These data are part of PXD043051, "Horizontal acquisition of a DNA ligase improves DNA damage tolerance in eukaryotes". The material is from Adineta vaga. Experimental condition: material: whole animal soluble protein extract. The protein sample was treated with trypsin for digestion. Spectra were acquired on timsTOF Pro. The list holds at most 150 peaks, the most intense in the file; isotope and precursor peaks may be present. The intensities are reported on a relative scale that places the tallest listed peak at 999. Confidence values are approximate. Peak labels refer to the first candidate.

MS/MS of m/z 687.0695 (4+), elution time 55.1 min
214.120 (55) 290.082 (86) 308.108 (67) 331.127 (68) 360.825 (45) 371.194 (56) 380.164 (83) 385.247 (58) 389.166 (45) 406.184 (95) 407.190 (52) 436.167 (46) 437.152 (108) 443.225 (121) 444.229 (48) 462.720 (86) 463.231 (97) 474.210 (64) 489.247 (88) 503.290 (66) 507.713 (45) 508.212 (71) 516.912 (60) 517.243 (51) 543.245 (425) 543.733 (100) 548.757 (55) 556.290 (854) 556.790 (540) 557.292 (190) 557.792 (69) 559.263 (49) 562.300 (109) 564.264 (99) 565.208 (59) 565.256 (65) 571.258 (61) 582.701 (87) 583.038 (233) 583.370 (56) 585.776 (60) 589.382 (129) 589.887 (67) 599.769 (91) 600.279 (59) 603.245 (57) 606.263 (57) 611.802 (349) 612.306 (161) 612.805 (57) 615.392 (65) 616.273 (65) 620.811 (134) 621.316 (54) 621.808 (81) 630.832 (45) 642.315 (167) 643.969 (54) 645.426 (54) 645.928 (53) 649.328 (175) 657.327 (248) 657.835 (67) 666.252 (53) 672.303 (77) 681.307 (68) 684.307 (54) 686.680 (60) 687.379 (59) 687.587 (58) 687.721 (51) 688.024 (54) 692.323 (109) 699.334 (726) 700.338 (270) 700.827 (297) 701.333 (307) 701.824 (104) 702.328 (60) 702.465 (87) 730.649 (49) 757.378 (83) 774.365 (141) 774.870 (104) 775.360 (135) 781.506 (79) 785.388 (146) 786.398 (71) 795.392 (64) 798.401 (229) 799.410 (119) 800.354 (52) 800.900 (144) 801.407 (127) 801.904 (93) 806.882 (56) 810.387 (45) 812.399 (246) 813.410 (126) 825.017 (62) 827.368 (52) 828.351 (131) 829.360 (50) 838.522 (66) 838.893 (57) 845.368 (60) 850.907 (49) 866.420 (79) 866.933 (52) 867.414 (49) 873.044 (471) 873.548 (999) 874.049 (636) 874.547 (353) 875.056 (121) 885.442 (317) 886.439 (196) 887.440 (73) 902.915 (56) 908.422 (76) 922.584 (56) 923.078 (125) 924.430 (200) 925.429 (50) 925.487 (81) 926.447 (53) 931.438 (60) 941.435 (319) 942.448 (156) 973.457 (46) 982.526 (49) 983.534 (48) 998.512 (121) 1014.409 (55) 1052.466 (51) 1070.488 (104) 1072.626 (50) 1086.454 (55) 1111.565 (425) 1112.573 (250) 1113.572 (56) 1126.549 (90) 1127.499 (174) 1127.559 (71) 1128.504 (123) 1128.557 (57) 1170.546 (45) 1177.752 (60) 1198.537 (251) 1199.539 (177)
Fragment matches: 290.08 internal C(cam)E | 308.11 internal FC(cam) | 371.19 y10+++ | 389.17 y3-NH3 | 406.18 y3 | 407.19 y3 iso1 | 436.17 internal GAFC(cam) | 437.15 internal FC(cam)E | 443.23 y8++ | 463.23 b4 | 543.25 y4 | 556.29 y10++ | 556.79 y10++ iso1 | 557.29 y10++ iso2 | 557.79 y10++ iso3 | 559.26 y15+++ | 562.30 b5 | 564.26 b10++ | 599.77 b11++ | 611.80 y11-H2O++ | 612.31 y11-H2O++ iso1 | 612.81 y11-H2O++ iso2 | 620.81 y11++ | 621.32 y11++ iso1 | 642.32 y5 | 649.33 b6 | 692.32 y12-NH3++ | 699.33 y6 | 700.34 y6 iso1 | 700.83 y12++ | 701.33 y12++ iso1 | 774.37 y13++ | 774.87 y13++ iso1 | 798.40 y7 | 799.41 y7 iso1 | 812.40 b7 | 885.44 y8 | 886.44 y8 iso1 | 887.44 y8 iso2 | 902.92 y16++ | 941.44 b8 | 998.51 y9 | 1052.47 b19++ | 1070.49 b9 | 1111.57 y10 | 1112.57 y10 iso1 | 1113.57 y10 iso2 | 1127.50 b10 | 1128.50 b10 iso1 | 1170.55 b21++ | 1198.54 b11 | 1199.54 b11 iso1
Peptide: LPDHVSYEEGAFC(cam)EP(ox)LSVGVHAC(cam)R, 0.90
Modifications: carbamidomethylation on C13, oxidation on P15 and carbamidomethylation on C23
Formula: C118H177N33O39S2
Theoretical neutral mass: 2744.2323 Da
Mass error: +6.0 ppm
Backbone bonds with an ion: 18 of 23
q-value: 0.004
Residues the ladder does not order: L1-H4, A22-R24